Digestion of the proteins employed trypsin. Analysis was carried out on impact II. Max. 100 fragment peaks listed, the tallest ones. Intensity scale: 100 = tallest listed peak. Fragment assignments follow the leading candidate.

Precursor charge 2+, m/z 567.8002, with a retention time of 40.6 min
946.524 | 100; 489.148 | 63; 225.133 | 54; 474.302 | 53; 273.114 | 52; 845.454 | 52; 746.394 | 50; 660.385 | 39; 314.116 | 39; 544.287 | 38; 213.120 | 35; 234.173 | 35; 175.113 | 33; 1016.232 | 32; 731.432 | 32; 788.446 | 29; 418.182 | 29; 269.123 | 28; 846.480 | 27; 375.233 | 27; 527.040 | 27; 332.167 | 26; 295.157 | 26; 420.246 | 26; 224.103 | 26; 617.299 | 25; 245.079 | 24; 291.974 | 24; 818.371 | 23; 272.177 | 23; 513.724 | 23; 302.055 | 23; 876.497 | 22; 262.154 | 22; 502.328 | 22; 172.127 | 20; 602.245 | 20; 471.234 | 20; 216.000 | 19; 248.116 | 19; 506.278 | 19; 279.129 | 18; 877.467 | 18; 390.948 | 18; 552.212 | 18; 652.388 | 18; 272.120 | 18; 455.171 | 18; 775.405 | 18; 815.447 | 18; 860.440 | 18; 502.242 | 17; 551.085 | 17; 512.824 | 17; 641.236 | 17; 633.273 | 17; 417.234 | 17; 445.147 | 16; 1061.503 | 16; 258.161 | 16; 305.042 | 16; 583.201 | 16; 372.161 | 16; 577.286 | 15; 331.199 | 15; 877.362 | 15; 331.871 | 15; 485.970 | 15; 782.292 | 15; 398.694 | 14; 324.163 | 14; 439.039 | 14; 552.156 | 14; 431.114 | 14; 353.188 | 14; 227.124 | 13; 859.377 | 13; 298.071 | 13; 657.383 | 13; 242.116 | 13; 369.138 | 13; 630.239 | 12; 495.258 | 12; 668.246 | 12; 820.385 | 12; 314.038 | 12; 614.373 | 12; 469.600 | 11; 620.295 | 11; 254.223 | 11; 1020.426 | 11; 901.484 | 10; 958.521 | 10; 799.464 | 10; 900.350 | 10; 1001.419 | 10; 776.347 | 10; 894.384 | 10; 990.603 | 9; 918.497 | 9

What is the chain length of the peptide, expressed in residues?
11 residues long.

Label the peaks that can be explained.
y2+ (262.154), b3-H2O+ (272.120), y3+ (375.233), y4+ (474.302), y5+ (660.385), y6+ (731.432), y7+ (788.446), y8+ (845.454), y9+ (946.524)

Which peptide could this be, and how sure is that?
STTGGAWVISR
Posterior probability: 99%

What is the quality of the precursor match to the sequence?
The error is +2.6 ppm, given a calculated m/z of 567.7987.